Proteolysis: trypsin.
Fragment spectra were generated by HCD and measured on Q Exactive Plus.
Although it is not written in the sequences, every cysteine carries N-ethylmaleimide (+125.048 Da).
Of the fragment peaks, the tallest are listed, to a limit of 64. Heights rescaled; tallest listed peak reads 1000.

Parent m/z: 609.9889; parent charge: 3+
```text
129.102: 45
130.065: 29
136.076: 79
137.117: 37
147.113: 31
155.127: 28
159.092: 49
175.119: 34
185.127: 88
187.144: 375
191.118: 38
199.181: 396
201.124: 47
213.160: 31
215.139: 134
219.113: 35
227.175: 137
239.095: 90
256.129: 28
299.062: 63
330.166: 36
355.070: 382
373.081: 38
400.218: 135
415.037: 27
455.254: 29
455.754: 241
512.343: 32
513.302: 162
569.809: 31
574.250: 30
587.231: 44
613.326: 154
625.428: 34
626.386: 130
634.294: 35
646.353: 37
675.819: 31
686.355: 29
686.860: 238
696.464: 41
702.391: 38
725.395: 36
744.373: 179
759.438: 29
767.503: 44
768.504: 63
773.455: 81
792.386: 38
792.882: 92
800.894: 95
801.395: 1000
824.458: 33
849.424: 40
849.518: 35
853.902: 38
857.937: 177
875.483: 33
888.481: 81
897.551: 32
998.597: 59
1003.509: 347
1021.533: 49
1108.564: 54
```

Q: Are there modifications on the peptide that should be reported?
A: Yes. Mods: a heavy SILAC label on R10 and a heavy SILAC label on R15.

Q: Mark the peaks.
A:
y1+: 185.127
y7++: 455.754
y9++: 569.809
y10++: 613.326
y11++: 686.860
y12++: 744.373
y13++: 801.395
y14++: 857.937
b2+: 227.175
y13-H2O++: 792.386
y13-NH3++: 792.882
y14-NH3++: 849.424
a2+: 199.181
internal-SL: 201.124

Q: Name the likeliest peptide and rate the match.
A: LLNDFSLDSR(+10)PEFVR(+10)
Certainty: 99%

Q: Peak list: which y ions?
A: y1, y7, y9, y10, y11, y12, y13 and y14.

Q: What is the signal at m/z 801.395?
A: The m/z 801.395 peak is y13++, meaning the last 13 residues (NDFSLDSRPEFVR), charge 2+.

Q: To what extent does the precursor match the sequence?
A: The error is +1.0 ppm, given a calculated m/z of 609.9883.